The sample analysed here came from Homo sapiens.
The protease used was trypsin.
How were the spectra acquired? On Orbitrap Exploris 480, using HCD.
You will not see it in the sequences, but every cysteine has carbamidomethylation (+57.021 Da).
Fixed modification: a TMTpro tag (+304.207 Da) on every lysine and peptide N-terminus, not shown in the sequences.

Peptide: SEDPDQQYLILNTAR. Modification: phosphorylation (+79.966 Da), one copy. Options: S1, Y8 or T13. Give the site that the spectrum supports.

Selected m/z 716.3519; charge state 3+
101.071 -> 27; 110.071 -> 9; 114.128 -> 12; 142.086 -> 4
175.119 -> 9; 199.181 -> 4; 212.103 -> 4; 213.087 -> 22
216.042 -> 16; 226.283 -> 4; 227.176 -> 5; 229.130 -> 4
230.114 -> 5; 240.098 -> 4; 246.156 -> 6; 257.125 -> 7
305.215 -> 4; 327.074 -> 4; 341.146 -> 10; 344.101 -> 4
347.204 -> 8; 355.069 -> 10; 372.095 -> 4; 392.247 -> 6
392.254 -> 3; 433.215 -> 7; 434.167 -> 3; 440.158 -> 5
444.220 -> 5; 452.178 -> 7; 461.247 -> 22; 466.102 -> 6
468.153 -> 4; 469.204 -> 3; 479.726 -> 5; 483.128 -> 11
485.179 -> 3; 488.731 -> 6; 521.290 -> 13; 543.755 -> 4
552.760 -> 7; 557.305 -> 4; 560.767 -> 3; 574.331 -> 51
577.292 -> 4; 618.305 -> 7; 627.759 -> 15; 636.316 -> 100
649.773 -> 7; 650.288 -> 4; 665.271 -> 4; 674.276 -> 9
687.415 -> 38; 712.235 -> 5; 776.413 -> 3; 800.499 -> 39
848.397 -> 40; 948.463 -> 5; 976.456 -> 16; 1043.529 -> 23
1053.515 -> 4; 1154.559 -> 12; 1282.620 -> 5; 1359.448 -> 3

There is a fit between y5 at 574.331, y6 at 687.415 and y7 at 800.499 and Y8, and none between y5 at 574.331, y6 at 687.415 and y7 at 800.499 and T13. Localization to Y8 is in line with b3 at 636.316, b5 at 848.397 and y8 at 1043.529; localization to S1 is not. With the modification at Y8, the peptide reads SEDPDQQY(ph)LILNTAR.

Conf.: 0.99
Peaks accounted for: 101.07 -> immonium Q, 175.12 -> y1, 199.18 -> int. LI-CO, 213.09 -> int. DP, 216.04 -> immonium Y(ph), 227.18 -> int. LI, 229.13 -> y2-NH3, 246.16 -> y2, 257.13 -> int. QQ, 305.22 -> whole tag, 341.15 -> int. PDQ, 344.10 -> int. QY(ph)-CO, 347.20 -> y3, 372.10 -> int. QY(ph), 392.25 -> b1, 444.22 -> y4-NH3, 461.25 -> y4, 469.20 -> int. PDQQ, 485.18 -> int. QY(ph)L, 521.29 -> b2, 557.31 -> y5-NH3, 574.33 -> y5, 577.29 -> y9-H2O++, 618.31 -> b3-H2O, 636.32 -> b3, 687.42 -> y6, 712.24 -> int. PDQQY(ph), 800.50 -> y7, 848.40 -> b5, 948.46 -> a6, 976.46 -> b6, 1043.53 -> y8, 1154.56 -> y9-NH3, 1282.62 -> y10-NH3